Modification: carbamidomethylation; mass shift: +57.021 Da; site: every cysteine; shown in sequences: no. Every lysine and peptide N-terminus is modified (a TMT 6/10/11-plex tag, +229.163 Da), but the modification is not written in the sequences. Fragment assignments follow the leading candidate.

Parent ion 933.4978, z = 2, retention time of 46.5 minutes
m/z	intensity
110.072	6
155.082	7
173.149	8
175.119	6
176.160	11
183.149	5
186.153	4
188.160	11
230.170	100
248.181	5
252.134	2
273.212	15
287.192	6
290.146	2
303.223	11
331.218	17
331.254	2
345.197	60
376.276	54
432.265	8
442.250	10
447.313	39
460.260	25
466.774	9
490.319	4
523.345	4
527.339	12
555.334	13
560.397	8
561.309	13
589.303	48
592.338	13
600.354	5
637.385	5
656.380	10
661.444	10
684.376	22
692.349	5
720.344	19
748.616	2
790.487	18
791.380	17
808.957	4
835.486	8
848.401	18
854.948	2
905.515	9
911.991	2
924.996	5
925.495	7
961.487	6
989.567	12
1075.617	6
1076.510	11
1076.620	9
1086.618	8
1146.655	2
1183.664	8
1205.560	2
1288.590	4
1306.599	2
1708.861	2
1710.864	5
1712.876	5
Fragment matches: 376.28 [y1 +K] | 447.31 [y2 +A] | 560.40 [y3 +I] | 661.44 [y4 +T] | 790.49 [y5 +E] | 905.52 [y6 +D] | 1075.62 [y8 +GL] | 1146.66 [y9 +A] | 331.22 [b1 +T] | 460.26 [b2 +E] | 589.30 [b3 +E] | 720.34 [b4 +M] | 791.38 [b5 +A] | 848.40 [b6 +G] | 961.49 [b7 +L] | 1076.51 [b8 +D] | 1205.56 [b9 +E] | 1306.60 [b10 +T] | 442.25 [b2-H2O] | 1288.59 [b10-H2O] | 303.22 [a1] | 432.27 [a2] | 561.31 [a3] | 692.35 [a4] | 230.17 [cleaved tag]
Candidate: TEEMAGLDETIAK (99%)
Modifications: only the fixed ones; Chemical formula: C74[13C]8H138N16[15N]2O28S; Precursor neutral mass: 1864.981 Da; Termini: one end was not made by the enzyme

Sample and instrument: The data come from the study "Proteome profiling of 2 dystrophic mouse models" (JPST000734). The sample derives from Mus musculus. Enzyme: trypsin. Which instrument and fragmentation? Q Exactive and HCD.